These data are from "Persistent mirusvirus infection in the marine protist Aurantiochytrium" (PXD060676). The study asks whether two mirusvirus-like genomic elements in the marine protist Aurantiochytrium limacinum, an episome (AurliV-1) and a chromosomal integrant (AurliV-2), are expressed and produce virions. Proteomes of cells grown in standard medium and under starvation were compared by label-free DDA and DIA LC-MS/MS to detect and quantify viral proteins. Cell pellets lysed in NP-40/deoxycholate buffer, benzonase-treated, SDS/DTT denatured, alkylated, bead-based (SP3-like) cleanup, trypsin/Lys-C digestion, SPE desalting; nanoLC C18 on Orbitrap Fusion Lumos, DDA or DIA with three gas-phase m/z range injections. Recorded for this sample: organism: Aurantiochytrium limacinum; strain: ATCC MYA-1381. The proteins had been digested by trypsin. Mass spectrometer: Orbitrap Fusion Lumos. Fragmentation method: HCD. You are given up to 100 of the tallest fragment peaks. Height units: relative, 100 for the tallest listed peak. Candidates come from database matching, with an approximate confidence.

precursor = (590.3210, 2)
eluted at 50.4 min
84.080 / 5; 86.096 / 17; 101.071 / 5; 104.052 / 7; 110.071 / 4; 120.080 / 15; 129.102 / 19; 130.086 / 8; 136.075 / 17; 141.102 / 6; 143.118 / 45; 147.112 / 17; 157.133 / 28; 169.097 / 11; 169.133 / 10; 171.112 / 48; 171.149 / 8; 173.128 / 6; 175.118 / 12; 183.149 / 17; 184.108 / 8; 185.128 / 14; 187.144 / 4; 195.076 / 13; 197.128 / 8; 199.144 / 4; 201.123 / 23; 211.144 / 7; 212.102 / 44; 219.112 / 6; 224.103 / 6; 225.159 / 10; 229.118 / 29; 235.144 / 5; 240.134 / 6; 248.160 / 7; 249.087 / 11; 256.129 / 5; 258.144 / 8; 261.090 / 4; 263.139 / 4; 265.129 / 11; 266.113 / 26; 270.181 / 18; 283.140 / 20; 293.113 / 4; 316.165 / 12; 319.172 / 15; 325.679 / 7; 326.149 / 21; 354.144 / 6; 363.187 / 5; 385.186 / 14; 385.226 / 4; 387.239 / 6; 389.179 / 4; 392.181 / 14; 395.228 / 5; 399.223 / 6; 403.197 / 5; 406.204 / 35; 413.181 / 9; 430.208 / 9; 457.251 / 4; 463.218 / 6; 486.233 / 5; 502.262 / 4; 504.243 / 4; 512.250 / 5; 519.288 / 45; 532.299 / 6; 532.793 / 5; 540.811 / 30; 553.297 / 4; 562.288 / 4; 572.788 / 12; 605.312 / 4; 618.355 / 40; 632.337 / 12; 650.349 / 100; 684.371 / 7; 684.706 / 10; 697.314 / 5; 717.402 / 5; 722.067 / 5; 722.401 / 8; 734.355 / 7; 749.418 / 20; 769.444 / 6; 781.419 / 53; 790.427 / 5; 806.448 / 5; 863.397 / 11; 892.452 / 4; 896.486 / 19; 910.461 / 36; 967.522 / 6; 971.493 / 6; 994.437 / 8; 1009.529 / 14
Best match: no peptide assigned
Observed mass: 1178.627 Da